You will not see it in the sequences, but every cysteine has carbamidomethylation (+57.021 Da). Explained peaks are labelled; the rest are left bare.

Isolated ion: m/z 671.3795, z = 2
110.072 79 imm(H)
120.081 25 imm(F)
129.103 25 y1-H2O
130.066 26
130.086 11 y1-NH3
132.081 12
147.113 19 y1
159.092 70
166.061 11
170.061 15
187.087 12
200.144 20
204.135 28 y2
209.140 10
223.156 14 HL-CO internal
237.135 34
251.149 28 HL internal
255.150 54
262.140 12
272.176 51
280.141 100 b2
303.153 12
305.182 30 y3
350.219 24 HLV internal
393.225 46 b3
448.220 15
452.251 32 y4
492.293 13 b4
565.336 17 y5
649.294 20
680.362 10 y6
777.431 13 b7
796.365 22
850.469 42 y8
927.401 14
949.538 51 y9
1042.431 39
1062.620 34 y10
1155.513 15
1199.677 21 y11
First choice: (+43.01)-VHLVGIDIFTGK, probability 0.90
Chemical formula: C62H100N16O17
Matched intensity: 59%
Measured neutral mass: 1340.744 Da

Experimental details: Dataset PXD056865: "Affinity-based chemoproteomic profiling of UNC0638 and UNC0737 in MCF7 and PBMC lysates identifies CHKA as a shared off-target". Sample species: Homo sapiens. Conditions of this sample: strain: MCF7; material: whole cell lysate; extract: affinity pull-down on immobilised UNC0965 (biotinylated UNC0638). The peptides come from proteins digested with trypsin. Data were collected on Q Exactive. Processing: isotope clusters collapsed and converted to charge 1; other peaks left as measured.